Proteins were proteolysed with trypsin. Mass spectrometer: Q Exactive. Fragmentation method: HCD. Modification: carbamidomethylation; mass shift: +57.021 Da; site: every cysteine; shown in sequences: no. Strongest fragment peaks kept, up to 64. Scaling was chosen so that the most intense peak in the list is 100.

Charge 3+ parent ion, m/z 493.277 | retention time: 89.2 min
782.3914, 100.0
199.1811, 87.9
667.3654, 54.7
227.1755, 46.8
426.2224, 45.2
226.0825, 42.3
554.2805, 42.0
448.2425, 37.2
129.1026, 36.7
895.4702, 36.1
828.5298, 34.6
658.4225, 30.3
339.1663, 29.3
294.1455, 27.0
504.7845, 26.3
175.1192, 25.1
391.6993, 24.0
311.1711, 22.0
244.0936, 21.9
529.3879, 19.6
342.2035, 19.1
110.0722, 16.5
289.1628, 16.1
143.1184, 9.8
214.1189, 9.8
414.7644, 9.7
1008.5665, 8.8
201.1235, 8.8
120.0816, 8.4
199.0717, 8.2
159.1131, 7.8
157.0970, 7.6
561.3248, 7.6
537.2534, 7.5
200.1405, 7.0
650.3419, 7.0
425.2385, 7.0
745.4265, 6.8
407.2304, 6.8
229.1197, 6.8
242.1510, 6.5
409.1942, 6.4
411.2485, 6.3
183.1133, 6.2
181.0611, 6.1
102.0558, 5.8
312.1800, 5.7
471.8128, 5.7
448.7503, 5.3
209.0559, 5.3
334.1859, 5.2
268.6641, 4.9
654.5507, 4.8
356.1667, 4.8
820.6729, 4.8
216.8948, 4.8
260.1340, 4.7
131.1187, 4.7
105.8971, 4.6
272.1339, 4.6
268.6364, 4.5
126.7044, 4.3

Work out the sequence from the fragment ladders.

Given a precursor m/z of 493.277 and a charge of 3+, the neutral mass equals 1476.809 Da.

Here is the y series, read from the C-terminus and starting from water plus a proton (19.018):
y1 175.1192: +156.1014 = R
y2 289.1628: +114.0436 = N
y3 426.2224: +137.0596 = H
y4 554.2805: +128.0581 = Q
y5 667.3654: +113.0849 = L/I
y6 782.3914: +115.0260 = D
y7 895.4702: +113.0788 = L/I
y8 1008.5665: +113.0963 = L/I
Step from the final y ion to the whole peptide (MH+): 469.25 = a gap (residues unknown)

Together the steps give {469.25}LLDLQHNR, with each open stretch written as its mass. Mass does not tell L from I, so L stands for either.

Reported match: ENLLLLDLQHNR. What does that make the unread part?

The gap of 469.25 is ENLL, calculated 469.254.
Total: 1476.805 Da calculated, 1476.809 Da from the precursor.

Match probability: 0.99
Fragment ions:
m/z 102.0558: a1
m/z 110.0722: immonium H
m/z 175.1192: y1
m/z 199.1811: internal LL-CO
m/z 201.1235: internal LD-CO
m/z 226.0825: b2-H2O
m/z 227.1755: internal LL
m/z 229.1197: internal LD
m/z 242.1510: internal LQ
m/z 244.0936: b2
m/z 272.1339: y2-NH3
m/z 289.1628: y2
m/z 334.1859: y5(2+)
m/z 339.1663: b3-H2O
m/z 342.2035: internal LLD
m/z 391.6993: y6(2+)
m/z 409.1942: y3-NH3
m/z 426.2224: y3
m/z 448.2425: y7(2+)
m/z 504.7845: y8(2+)
m/z 537.2534: y4-NH3
m/z 554.2805: y4
m/z 561.3248: y9(2+)
m/z 650.3419: y5-NH3
m/z 667.3654: y5
m/z 782.3914: y6
m/z 895.4702: y7
m/z 1008.5665: y8